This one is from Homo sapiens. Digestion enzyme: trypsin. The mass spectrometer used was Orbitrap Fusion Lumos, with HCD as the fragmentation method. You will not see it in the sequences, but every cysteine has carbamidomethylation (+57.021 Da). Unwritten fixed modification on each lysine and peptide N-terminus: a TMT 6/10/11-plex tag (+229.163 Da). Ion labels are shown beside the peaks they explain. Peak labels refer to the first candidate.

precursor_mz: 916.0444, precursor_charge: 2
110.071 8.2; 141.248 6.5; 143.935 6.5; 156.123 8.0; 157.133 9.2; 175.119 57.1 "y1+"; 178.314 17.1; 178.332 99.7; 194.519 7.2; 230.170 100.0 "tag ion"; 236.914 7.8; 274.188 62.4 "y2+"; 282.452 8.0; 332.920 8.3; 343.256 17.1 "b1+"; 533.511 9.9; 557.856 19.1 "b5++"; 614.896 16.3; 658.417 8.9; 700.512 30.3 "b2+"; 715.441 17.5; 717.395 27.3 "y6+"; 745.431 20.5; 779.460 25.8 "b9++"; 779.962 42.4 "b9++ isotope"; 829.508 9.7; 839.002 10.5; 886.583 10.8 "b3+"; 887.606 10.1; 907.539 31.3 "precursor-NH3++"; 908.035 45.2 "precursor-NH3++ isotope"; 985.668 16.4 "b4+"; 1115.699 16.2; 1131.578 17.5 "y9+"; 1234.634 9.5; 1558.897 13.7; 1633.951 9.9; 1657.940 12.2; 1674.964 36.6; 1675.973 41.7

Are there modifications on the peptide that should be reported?
No, nothing to report.

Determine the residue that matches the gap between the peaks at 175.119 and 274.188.
The difference is 99.069, which corresponds to valine (V), residue mass 99.068.

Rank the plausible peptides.
LKWVEISNEVR
Posterior probability: 99%

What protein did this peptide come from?
Nucleolar transcription factor 1 (UBTF, P17480), residues 70 to 80.

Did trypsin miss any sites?
The number of missed sites is 1: after K2.